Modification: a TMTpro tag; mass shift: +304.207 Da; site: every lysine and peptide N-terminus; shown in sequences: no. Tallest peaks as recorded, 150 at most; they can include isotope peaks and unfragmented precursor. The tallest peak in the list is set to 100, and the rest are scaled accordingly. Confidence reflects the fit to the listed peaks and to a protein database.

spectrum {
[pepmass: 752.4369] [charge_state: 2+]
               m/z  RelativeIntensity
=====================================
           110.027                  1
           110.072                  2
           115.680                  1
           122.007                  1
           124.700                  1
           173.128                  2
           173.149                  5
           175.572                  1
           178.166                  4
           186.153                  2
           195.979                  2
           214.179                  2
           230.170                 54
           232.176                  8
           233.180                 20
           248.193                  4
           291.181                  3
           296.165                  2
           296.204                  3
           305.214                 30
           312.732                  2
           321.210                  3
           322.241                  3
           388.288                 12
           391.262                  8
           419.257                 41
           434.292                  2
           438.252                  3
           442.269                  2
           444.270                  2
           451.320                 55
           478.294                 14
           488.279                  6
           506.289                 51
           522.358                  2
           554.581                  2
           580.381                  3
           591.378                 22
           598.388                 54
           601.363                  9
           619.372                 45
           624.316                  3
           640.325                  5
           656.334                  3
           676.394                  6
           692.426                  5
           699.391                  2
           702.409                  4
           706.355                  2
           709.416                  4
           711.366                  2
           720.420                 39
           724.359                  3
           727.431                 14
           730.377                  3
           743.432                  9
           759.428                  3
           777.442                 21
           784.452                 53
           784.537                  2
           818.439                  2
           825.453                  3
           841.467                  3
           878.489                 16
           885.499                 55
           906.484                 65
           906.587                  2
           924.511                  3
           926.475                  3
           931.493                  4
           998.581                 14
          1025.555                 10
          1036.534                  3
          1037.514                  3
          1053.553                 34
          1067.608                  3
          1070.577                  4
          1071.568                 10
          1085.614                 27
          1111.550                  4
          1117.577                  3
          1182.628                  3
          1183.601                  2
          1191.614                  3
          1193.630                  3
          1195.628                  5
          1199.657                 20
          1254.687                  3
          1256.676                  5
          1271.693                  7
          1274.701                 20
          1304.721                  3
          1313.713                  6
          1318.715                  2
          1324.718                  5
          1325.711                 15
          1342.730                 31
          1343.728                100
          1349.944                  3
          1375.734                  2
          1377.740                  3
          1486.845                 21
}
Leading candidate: NSLTGEFK [near certain, 99%]
Chemical formula: C55[13C]14H112N12[15N]4O20 | Intensity explained: 60% | Taxon: Mus musculus | Neutral mass: 1502.859 Da | Peptide ends: one end was not made by the enzyme
Assignments: tag ion = 305.214, a1 = 391.262, b1 = 419.257, y1-NH3 = 434.292, y1 = 451.320, a2 = 478.294, b2-H2O = 488.279, b2 = 506.289, y2-H2O = 580.381, a3 = 591.378, y2 = 598.388, b3-H2O = 601.363, b3 = 619.372, a4 = 692.426, b4-H2O = 702.409, y3-H2O = 709.416, b4 = 720.420, y3 = 727.431, precursor-H2O 2+ = 743.432, b5-H2O = 759.428, b5 = 777.442, y4 = 784.452, a6 = 878.489, y5 = 885.499, b6 = 906.484, y6 = 998.581, a7 = 1025.555, b7-NH3 = 1036.534, b7 = 1053.553, y7-H2O = 1067.608, y7 = 1085.614

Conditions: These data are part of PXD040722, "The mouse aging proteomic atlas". Species: Mus musculus. The sample: strain: C57BL/6J; genotype: wild type; mixed in run: ages 6, 15, 24 and 30 months. The protease here was trypsin. Analysis was carried out on Orbitrap Fusion Lumos.